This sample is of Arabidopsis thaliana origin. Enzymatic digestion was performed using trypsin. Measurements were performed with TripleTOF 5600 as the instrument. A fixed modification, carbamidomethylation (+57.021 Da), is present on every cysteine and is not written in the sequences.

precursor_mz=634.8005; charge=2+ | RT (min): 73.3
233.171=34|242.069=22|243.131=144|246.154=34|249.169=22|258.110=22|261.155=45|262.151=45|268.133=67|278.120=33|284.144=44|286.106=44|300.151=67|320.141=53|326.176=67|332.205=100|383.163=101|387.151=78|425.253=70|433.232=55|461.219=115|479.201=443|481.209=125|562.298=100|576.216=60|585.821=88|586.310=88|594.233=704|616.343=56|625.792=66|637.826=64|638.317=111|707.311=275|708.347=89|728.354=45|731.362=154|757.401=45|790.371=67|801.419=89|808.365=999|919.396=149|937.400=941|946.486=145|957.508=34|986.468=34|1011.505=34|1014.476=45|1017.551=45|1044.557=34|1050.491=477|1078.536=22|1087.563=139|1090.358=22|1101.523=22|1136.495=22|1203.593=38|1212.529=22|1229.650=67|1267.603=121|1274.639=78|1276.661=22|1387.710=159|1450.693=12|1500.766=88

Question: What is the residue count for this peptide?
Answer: Residue count: 11.

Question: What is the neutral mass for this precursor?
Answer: The calculation (m/z − 1.00728) × 2 returns 1267.586 Da.

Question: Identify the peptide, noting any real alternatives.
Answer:
1. AFLETLDGSCR	99%

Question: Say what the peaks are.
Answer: [(479.201, "y4"), (562.298, "b5"), (576.216, "y5-H2O"), (594.233, "y5"), (625.792, "parent-H2O++"), (707.311, "y6"), (808.365, "y7"), (919.396, "y8-H2O"), (937.400, "y8"), (1050.491, "y9")]

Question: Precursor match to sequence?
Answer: That is an error of -0.2 ppm, since the calculated m/z is 634.8006.

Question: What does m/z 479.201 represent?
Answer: The ion at m/z 479.201 is y4, corresponding to the last 4 residues (GSCR), charge 1+.

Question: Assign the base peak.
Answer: That peak, m/z 808.365, is y7: the last 7 residues (TLDGSCR), charge 1+.

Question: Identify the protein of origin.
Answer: Porphobilinogen deaminase, chloroplastic (HEMC, Q43316), residues 307 to 317 (other genes whose proteins hold it: 2).